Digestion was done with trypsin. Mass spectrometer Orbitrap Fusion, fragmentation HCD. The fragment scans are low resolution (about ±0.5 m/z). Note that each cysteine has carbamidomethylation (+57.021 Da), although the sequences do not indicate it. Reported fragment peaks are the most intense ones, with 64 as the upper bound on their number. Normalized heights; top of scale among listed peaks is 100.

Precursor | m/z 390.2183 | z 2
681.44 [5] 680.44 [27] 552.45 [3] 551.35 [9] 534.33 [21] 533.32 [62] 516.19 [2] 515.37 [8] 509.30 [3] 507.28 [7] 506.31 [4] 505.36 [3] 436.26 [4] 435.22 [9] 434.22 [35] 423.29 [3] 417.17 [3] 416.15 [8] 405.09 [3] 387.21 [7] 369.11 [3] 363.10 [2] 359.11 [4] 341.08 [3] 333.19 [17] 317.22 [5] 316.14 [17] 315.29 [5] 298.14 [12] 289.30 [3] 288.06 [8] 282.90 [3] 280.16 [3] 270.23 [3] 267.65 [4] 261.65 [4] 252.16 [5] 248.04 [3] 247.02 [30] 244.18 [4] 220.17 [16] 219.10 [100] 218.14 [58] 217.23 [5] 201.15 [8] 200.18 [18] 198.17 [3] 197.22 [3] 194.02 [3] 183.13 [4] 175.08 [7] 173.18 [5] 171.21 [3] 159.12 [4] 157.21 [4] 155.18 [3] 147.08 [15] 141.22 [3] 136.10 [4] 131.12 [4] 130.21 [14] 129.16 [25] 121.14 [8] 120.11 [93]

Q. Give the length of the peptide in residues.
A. Length: 7 residues.

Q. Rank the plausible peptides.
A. {"VFVTDAK": "99%"}

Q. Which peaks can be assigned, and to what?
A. y1 +K at 147.08, y2 +A at 218.14, y3 +D at 333.19, y4 +T at 434.22, y5 +V at 533.32, y6 +F at 680.44, b2 +VF at 247.02, y1-H2O at 129.16, y2-H2O at 200.18, y3-NH3 at 316.14, y4-H2O at 416.15, y5-H2O at 515.37, a2 at 219.10, immonium F at 120.11, y4 isotope at 435.22, y5 isotope at 534.33, y6 isotope at 681.44

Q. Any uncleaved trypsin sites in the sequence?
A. Zero.

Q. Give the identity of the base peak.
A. That peak, m/z 219.10, is a2: the first 2 residues (VF), charge 1+, minus CO.

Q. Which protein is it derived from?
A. Fasciclin domain-containing protein (KEC54_20450, A0AAX3WFJ7), residues 157 to 163; it is shared, with other genes numbering 2.

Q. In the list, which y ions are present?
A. y1, y2, y3, y4, y5 and y6.